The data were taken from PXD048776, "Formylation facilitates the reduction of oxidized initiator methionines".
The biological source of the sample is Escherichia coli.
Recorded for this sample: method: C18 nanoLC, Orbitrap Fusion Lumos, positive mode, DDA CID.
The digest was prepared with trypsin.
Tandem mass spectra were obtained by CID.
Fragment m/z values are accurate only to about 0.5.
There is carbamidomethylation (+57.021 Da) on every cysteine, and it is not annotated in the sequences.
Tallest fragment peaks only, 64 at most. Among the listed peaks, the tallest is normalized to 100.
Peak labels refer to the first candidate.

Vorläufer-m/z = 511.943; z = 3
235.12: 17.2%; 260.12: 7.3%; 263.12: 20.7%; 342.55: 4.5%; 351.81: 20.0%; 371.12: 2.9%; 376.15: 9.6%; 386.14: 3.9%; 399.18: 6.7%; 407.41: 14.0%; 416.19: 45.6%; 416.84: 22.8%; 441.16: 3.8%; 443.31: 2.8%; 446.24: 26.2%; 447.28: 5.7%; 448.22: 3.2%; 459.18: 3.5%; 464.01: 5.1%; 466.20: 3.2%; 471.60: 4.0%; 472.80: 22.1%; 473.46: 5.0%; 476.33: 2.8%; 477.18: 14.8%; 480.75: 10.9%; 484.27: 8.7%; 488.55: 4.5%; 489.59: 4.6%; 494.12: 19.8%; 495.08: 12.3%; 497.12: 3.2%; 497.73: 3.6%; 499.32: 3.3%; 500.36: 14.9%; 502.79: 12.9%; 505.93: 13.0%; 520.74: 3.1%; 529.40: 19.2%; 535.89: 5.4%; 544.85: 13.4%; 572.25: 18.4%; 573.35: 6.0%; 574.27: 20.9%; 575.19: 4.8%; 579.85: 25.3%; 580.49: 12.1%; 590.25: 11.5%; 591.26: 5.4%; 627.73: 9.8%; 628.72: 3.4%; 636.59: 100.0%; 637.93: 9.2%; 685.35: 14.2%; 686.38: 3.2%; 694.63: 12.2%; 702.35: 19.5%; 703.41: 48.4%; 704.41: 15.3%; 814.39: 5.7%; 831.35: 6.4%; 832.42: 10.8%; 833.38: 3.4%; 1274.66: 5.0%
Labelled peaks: y11^2 at 636.59, b6 at 703.41, y7^2 at 416.19, y4 at 446.24, y10^2 at 579.85, b7^2 at 416.84, y8^2 at 472.80, y5 at 574.27, b2 at 263.12, y6^2 at 351.81, y6 at 702.35, y9^2 at 529.40, b5-H2O at 572.25, a2 at 235.12, b6 iso1 at 704.41, b4 at 477.18, b9^2 at 544.85, prec-H2O^3 at 505.93, b12^2 at 694.63, b5 at 590.25, b8^2 at 480.75, b7 at 832.42, b3 at 376.15, b11^2 at 637.93, y2 at 260.12, y7 at 831.35, y4 iso1 at 447.28, b5 iso1 at 591.26, b9-H2O^2 at 535.89, b11 at 1274.66, y5 iso1 at 575.19, b4-H2O at 459.18, b7 iso1 at 833.38, y3-H2O at 371.12
What it could be:
1) DFLTLLEQQGELK | confident
Chemical formula: C69H112N16O23 | Share of listed intensity explained: 74% | Bond coverage: 10 of 12 | Species: Escherichia coli